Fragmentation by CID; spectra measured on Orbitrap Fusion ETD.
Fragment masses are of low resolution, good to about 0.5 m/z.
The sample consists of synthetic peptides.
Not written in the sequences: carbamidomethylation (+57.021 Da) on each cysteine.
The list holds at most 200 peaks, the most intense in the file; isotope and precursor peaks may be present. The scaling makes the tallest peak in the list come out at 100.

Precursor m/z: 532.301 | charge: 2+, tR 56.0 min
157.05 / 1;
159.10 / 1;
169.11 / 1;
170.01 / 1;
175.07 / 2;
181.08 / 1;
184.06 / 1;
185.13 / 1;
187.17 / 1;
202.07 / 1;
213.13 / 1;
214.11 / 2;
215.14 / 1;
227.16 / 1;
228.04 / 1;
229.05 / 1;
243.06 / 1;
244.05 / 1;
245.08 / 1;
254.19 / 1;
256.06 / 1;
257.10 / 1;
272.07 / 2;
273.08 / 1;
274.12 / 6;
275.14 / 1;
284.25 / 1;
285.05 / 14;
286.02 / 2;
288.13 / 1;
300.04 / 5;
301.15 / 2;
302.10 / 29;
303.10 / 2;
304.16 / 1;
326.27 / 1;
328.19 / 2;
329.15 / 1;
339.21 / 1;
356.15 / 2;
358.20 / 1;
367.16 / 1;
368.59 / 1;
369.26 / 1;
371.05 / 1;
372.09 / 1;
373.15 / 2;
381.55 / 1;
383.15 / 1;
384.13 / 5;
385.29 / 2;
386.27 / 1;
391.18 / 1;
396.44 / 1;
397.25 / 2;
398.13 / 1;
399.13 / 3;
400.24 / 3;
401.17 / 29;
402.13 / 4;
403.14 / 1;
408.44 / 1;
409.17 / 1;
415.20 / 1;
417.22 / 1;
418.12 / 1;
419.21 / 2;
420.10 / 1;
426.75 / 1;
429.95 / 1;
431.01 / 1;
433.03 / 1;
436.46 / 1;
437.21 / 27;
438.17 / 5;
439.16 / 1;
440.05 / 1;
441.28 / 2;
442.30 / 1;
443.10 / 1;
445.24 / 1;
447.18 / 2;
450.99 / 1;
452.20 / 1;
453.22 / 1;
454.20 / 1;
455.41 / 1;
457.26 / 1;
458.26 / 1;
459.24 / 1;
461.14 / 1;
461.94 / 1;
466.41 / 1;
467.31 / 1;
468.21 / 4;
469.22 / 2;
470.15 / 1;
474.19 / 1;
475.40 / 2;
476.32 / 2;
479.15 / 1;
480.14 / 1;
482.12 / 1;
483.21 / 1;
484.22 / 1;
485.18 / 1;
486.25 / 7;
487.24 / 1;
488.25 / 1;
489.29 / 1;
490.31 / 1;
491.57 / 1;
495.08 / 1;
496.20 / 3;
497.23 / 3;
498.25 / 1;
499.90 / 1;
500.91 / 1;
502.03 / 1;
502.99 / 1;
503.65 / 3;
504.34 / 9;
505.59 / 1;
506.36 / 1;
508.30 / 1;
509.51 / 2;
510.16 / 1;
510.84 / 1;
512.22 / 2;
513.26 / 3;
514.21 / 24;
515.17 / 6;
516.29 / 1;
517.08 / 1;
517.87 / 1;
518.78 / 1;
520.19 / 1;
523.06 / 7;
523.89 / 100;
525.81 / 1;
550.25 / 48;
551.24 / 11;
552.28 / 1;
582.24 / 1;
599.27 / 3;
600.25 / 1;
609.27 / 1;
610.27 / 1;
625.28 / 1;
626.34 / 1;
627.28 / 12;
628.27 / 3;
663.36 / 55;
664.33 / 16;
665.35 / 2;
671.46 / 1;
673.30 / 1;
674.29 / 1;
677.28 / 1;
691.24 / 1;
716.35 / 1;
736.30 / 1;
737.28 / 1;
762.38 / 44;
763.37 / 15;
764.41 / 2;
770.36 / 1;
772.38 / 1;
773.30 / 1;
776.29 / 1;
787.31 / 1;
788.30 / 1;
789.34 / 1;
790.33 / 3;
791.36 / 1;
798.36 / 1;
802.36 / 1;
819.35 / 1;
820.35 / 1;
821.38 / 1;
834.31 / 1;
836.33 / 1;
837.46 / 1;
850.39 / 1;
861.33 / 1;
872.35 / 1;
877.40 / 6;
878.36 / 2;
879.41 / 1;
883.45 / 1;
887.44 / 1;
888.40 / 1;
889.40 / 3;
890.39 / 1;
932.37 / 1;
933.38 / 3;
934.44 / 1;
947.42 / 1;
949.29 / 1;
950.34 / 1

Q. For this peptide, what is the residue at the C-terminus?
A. R = arginine.

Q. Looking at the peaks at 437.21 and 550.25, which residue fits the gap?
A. Gap: 113.04 | Match: leucine or isoleucine (L/I) | Residue mass: 113.08

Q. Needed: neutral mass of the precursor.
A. With 1.00728 as the proton mass, (m/z − 1.00728) × 2 = 1062.587 Da.

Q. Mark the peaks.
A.
175.07,y1 +R
437.21,y3 +YV
550.25,y4 +I
663.36,y5 +I
762.38,y6 +V
877.40,y7 +D
302.10,b2 +WD
401.17,b3 +V
514.21,b4 +I
627.28,b5 +I
790.33,b6 +Y
889.40,b7 +V
419.21,y3-H2O
285.05,b2-NH3
384.13,b3-NH3
496.20,b4-H2O
373.15,a3
486.25,a4
599.27,a5
385.29,b3-NH3 isotope
402.13,b3 isotope
420.10,y3-H2O isotope
438.17,y3 isotope
515.17,b4 isotope
551.24,y4 isotope
628.27,b5 isotope
664.33,y5 isotope
763.37,y6 isotope
791.36,b6 isotope
878.36,y7 isotope
890.39,b7 isotope

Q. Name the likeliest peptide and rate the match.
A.
1. WDVIIYVR - 0.99

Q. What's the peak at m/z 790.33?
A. What appears at m/z 790.33 is b6, namely the first 6 residues (WDVIIY), charge 1+.

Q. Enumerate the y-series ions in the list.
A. y1, y3, y4, y5, y6 and y7.